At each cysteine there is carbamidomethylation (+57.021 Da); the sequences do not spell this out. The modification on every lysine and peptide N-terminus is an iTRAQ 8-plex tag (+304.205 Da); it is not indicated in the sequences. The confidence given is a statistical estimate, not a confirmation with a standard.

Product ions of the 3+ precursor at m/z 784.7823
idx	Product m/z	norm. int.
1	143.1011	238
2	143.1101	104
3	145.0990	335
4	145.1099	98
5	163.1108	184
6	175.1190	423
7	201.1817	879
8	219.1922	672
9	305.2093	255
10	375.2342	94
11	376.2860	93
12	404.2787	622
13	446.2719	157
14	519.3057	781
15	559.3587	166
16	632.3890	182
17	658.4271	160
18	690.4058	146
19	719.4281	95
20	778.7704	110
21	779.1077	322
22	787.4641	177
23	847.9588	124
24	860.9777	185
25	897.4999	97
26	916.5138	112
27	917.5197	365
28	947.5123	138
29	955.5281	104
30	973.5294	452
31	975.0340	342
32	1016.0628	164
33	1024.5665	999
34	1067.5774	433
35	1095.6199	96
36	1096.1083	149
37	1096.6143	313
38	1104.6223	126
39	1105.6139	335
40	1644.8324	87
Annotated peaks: 175.1190 = y1, 375.2342 = y3, 376.2860 = a1, 404.2787 = b1, 446.2719 = y4, 519.3057 = b2, 559.3587 = y5, 632.3890 = b3, 658.4271 = y6, 690.4058 = b7++, 719.4281 = b4, 778.7704 = parent-H2O+++, 779.1077 = parent-NH3+++, 787.4641 = y7, 847.9588 = b10++, 860.9777 = y13++, 897.4999 = b11++, 916.5138 = y8, 917.5197 = y14++, 947.5123 = b6, 955.5281 = y9-H2O, 973.5294 = y9, 975.0340 = y15++
Proposed sequence: VDISNNKGEEVLATVR, 0.99
Mods: only the fixed ones; Formula: C87[13C]14H174N28[15N]2O33; Calculated mass: 2351.3270 Da; Mass error: -0.8 ppm; Explained intensity: 50%; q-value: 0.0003; Precursor neutral mass: 2351.325 Da; Order not shown by the fragments: T14-V15

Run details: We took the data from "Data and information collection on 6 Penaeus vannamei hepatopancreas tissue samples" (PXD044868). In terms of species, the sample is from Penaeus vannamei. Proteolytic enzyme: trypsin. The spectra were recorded on Q Exactive HF.